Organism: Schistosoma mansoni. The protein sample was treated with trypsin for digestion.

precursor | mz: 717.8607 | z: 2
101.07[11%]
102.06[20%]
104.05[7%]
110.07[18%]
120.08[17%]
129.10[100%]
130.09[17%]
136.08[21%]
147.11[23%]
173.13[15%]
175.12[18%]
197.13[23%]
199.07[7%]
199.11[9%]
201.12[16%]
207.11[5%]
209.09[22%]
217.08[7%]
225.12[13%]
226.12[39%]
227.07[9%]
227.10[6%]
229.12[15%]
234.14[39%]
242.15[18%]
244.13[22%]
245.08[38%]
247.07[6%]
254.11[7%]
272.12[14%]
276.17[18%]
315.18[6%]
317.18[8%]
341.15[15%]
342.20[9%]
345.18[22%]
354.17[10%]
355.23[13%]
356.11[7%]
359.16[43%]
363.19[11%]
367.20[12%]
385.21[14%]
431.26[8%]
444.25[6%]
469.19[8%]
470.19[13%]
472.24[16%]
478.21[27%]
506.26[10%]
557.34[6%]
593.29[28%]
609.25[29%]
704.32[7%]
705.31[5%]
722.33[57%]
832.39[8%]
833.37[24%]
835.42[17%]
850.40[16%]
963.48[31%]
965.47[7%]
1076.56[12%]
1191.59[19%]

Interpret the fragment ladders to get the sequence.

With a charge of 2+, the precursor at m/z 717.8607 amounts to 1433.707 Da as a neutral molecule.

Beginning at water plus a proton (19.018), read the y ions from the C-terminus:
y1 147.11: +128.09 = K
y2 234.14: +87.03 = S
y3 363.19: +129.05 = E
y4 478.21: +115.02 = D
y5 609.25: +131.04 = M
y6 722.33: +113.08 = L/I
y7 850.40: +128.07 = Q
y8 963.48: +113.08 = L/I
y9 1076.56: +113.08 = L/I
y10 1191.59: +115.03 = D
Whole peptide (MH+) minus the last y ion: 243.12 = a gap consistent with D + K, or R + S

b ladder (N-terminus first), start = proton (1.007):
b2 244.13: +243.12 = a gap consistent with D + K, or R + S
b3 359.16: +115.03 = D
b4 472.24: +113.08 = L/I

From these steps alone: {243.12}DLLQLMDESK. Read L as L or I.

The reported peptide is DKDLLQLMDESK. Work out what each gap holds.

DK weighs 243.122, for the gap of 243.12.
The whole peptide comes to 1433.707 Da, against 1433.707 measured.

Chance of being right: 99%
Fragment assignments:
ion	m/z
y1	147.11
y2	234.14
y3	363.19
y4	478.21
y5	609.25
y6	722.33
y7	850.40
y8	963.48
y9	1076.56
y10	1191.59
b2	244.13
b3	359.16
b4	472.24
y1-H2O	129.10
y1-NH3	130.09
y3-H2O	345.18
y6-H2O	704.32
y6-NH3	705.31
y7-H2O	832.39
y7-NH3	833.37
b2-H2O	226.12
b2-NH3	227.10
b3-H2O	341.15
a4	444.25
int(ES-H2O)	199.07
int(DL-CO)	201.12
int(ES)	217.08
int(DE-H2O)	227.07
int(DL)	229.12
int(LQ)	242.15
int(DE)	245.08
int(MD)	247.07
int(DLL)	342.20
int(LLQ)	355.23
imm. Q	101.07
imm. E	102.06
imm. M	104.05